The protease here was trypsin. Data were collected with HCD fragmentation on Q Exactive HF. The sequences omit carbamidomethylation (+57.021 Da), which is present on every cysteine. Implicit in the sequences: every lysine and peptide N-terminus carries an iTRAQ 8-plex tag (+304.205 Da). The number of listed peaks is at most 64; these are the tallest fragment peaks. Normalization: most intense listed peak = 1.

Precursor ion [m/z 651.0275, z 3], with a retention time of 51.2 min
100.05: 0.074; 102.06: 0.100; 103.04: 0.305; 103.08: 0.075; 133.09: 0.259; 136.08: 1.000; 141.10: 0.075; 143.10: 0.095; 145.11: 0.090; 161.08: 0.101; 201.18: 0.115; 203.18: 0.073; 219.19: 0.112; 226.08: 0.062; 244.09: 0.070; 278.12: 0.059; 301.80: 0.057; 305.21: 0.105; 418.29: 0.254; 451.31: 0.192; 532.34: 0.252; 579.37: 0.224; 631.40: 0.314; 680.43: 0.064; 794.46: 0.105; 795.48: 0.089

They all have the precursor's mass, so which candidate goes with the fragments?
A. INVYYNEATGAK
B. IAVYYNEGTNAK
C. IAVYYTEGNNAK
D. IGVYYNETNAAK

A
Count the b and y ions that match: 7 for A, 3 for B, 2 for C and 2 for D.

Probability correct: 99%
Fragment matches:
  451.31 y1
  579.37 y3
  680.43 y4
  418.29 b1
  532.34 b2
  631.40 b3
  794.46 b4
  226.08 internal-NE-H2O
  244.09 internal-NE
  102.06 E immonium
  136.08 Y immonium
  305.21 whole tag